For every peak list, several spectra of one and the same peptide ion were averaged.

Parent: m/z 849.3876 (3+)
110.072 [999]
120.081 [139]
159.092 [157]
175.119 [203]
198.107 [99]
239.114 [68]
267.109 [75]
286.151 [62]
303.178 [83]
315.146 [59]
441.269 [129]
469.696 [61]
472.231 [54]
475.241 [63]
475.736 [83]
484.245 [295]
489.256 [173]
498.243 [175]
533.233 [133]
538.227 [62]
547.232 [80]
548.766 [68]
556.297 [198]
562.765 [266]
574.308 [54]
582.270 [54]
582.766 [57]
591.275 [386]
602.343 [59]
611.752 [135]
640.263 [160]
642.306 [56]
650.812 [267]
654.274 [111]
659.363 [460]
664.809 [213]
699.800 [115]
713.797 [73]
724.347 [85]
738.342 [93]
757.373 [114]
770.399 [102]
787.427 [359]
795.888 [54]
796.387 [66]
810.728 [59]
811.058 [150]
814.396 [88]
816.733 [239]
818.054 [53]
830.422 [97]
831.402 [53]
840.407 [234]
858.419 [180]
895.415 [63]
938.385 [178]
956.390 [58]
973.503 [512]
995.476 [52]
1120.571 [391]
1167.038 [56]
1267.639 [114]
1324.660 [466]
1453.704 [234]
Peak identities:
y1 +R 175.119
y2 +Q 303.178
y3 +W 489.256
y4 +L 602.343
y5 +G 659.363
y6 +Q 787.427
y7 +W 973.503
y8 +F 1120.571
y9 +F 1267.639
y10 +G 1324.660
y11 +E 1453.704
y12^2+ +H 795.888
b4 654.274
b7 +SNT 956.390
b8^2+ +H 547.232
b9^2+ +E 611.752
b10^2+ +G 640.263
b11^2+ +F 713.797
y2-17 286.151
y3-17 472.231
y6-17 770.399
b3-98 441.269
b4-98 556.297
b6-98 757.373
b7-98 858.419
b7-18 938.385
b7-18^2+ 469.696
b8-98 995.476
b8-98^2+ 498.243
b8-18^2+ 538.227
b9-98^2+ 562.765
b10-98^2+ 591.275
b11-98^2+ 664.809
b12-98^2+ 738.342
b14-98^2+ 895.415
precursor-98^3+ 816.733
int(TH) 239.114
int(HE) 267.109
int(WQ) 315.146
imm H 110.072
imm F 120.081
imm W 159.092
y12^2+ isotope 796.387
ID: [iTRAQ4plex]-RAS[Phospho]DSNTHEGFFWQGLWQR
Reliability: low
Runners-up: [iTRAQ4plex]-RASDS[Phospho]NTHEGFFWQGLWQR (low)
Positional isomers that this scan does not fully resolve.
Organism: Mus musculus

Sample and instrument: The sample analysed here came from Mus musculus. Fragmentation: HCD.